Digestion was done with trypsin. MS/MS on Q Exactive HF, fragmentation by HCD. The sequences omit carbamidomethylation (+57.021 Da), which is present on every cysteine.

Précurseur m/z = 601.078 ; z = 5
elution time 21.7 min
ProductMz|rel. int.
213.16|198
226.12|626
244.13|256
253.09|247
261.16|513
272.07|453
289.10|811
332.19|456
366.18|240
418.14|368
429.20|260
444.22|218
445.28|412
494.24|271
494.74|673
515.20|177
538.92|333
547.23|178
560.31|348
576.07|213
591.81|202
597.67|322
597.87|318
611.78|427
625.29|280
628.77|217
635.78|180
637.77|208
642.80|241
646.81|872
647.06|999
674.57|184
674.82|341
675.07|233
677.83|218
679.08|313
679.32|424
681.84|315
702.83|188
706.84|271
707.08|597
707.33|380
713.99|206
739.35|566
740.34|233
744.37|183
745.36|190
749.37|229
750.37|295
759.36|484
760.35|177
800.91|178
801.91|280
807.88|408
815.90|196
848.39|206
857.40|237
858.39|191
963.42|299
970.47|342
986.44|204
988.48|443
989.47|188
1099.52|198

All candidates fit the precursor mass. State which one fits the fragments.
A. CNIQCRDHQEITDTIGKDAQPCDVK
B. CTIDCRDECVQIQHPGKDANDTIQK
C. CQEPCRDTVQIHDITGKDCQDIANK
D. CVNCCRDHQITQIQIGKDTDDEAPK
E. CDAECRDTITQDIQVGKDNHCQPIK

C; CQEPCRDTVQIHDITGKDCQDIANK.

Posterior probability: 99%
Marked peaks: 289.10 is b2; 739.35 is y13(2+); 261.16 is y2; 332.19 is y3; 272.07 is b2-NH3; 445.28 is y4; 807.88 is y14(2+); 418.14 is b3; 560.31 is y5; 538.92 is y14(3+); 597.67 is parent-NH3(5+); 681.84 is y12(2+); 963.42 is y8; 625.29 is y11(2+); 244.13 is y2-NH3; 366.18 is int(IHD); 628.77 is b10-H2O(2+); 637.77 is b10(2+); 848.39 is y7; 547.23 is b13(3+)